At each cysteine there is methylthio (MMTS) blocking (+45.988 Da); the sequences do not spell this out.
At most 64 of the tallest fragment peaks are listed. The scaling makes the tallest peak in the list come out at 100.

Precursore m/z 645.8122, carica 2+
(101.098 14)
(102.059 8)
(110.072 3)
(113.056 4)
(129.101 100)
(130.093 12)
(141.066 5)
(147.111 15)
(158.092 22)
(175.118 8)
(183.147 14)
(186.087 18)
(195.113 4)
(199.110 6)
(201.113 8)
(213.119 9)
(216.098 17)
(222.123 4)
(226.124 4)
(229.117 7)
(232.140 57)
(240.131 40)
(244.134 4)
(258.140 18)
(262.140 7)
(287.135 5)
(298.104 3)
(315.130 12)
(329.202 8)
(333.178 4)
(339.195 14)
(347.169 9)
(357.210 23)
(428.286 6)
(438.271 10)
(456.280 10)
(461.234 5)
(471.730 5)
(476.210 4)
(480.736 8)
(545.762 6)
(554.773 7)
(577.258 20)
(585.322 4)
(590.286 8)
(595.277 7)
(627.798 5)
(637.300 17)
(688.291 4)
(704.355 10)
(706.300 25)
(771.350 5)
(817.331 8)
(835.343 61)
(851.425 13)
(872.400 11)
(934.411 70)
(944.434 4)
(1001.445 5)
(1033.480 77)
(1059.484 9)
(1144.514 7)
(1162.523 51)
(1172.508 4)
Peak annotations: 175.118 y1, 232.140 y2, 347.169 y3, 476.210 y4, 577.258 y5, 706.300 y6, 835.343 y7, 934.411 y8, 1033.480 y9, 1162.523 y10, 357.210 b3, 456.280 b4, 585.322 b5, 1059.484 b9, 158.092 y1-NH3, 688.291 y6-H2O, 817.331 y7-H2O, 1144.514 y10-H2O, 240.131 b2-H2O, 438.271 b4-H2O, 428.286 a4, 637.300 p-NH3^2, 229.117 internal EV
Call: KEVVEETEN(deam)GR, firm
Precursor mass error: -0.1 ppm
Explained intensity: 56%
Bonds covered: 10 of 10
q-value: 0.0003
Residues whose order the peaks leave open: none

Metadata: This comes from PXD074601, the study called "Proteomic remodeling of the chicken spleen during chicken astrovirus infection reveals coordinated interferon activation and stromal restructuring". The specimen is from Gallus gallus. Sample details: strain: specific-pathogen-free White Leghorn; material: spleen; time: 4 days post-infection. Enzyme: trypsin. MS/MS acquired on Q Exactive.